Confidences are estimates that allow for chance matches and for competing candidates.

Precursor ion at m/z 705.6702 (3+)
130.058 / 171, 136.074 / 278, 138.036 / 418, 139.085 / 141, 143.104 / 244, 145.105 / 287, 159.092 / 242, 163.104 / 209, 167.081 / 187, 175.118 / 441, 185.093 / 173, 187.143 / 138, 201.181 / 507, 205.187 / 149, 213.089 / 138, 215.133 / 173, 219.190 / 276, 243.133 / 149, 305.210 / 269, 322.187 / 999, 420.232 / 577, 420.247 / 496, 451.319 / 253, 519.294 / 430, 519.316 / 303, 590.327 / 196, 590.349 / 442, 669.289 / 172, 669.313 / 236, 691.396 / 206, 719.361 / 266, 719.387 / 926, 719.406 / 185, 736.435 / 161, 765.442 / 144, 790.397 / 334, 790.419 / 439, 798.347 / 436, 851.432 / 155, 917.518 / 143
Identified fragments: 175.118 = y(1), 322.187 = y(2), 669.313 = y(5), 798.347 = y(6), 420.247 = b(1), 519.316 = b(2), 590.349 = b(3), 719.387 = b(4), 790.419 = b(5), 691.396 = a(4)
Top hit: (itraq8)-DVAEAPSTEIEMTDFR (99%)
Modified residues: an iTRAQ 8-plex tag on the N-terminus | Elemental formula: C83[13C]7H143N22[15N]O33S | Monoisotopic mass: 2114.0145 Da | Precursor mass error: -12.1 ppm | Matched intensity: 41% | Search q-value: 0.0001 | Measured neutral mass: 2113.989 Da | Residues the ladder does not order: P6-I10, M12-D14

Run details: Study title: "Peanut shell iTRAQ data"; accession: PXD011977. The origin of the sample is Arachis hypogaea. Sample details: run type: fraction series; material: shell; extract: high-pH reversed-phase peptide fraction; itraq channels: mixed treatment conditions. Protease for the digest: trypsin. Acquisition was done on TripleTOF 5600.